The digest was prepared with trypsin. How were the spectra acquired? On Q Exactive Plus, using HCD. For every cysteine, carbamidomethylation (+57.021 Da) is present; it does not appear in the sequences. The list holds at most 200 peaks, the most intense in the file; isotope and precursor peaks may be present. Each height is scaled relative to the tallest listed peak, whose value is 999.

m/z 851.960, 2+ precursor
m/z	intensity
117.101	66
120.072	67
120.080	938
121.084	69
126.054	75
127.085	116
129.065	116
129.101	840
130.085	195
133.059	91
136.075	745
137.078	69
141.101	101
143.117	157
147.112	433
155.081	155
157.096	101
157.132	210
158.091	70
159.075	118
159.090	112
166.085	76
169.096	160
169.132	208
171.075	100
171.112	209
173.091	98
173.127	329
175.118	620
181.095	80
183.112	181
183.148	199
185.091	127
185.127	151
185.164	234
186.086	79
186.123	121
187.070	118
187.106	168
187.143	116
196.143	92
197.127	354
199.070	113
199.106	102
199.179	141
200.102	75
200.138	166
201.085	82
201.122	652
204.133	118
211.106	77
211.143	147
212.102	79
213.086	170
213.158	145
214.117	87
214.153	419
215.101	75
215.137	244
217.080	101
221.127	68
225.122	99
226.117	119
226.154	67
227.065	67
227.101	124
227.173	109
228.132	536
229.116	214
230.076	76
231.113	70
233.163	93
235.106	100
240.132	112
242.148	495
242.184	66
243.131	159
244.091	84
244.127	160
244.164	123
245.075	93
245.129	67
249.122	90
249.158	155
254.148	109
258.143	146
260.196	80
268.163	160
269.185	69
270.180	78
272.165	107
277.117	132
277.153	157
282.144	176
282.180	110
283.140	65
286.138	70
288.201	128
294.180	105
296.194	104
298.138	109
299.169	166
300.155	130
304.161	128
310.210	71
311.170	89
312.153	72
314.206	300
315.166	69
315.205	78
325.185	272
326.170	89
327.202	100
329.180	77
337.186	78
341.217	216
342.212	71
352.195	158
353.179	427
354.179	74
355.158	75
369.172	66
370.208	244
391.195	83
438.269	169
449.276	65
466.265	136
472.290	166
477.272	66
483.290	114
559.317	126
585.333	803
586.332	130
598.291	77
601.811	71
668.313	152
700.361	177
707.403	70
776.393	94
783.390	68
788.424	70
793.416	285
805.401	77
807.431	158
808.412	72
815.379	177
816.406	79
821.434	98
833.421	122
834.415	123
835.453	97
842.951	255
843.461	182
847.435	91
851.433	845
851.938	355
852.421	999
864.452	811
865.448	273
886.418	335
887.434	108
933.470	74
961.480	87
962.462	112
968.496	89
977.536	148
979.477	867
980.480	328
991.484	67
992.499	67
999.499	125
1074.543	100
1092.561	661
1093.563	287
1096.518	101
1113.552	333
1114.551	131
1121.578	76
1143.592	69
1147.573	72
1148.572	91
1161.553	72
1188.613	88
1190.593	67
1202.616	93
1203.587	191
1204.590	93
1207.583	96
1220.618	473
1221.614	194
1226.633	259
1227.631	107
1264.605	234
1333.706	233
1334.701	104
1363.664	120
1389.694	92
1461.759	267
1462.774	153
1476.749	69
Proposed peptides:
1. QIGAIQLDASFSPISR (0.99)
PTMs: none | Formula: C75H123N21O24 | Theoretical neutral mass: 1701.9050 Da | Explained intensity: 30% | Cleavages seen: 11 of 15 | Neutral mass: 1701.905 Da
Peak identities: 175.118 [y1]; 472.290 [y4]; 559.317 [y5]; 793.416 [y7]; 864.452 [y8]; 979.477 [y9]; 1092.561 [y10]; 1220.618 [y11]; 1333.706 [y12]; 1461.759 [y14]; 242.148 [b2]; 299.169 [b3]; 370.208 [b4]; 483.290 [b5]; 158.091 [y1-NH3]; 776.393 [y7-NH3]; 1074.543 [y10-H2O]; 1202.616 [y11-H2O]; 1203.587 [y11-NH3]; 601.811 [y11-H2O 2+]; 225.122 [b2-NH3]; 282.144 [b3-NH3]; 352.195 [b4-H2O]; 353.179 [b4-NH3]; 466.265 [b5-NH3]; 707.403 [b7-NH3]; 214.153 [a2]; 342.212 [a4]; 842.951 [p-H2O 2+]; 300.155 [int. LDA]; 120.080 [imm. F]; 121.084 [imm. F isotope]; 354.179 [b4-NH3 isotope]; 865.448 [y8 isotope]; 980.480 [y9 isotope]; 1093.563 [y10 isotope]; 1204.590 [y11-NH3 isotope]; 1221.614 [y11 isotope]; 1334.701 [y12 isotope]; 1462.774 [y14 isotope]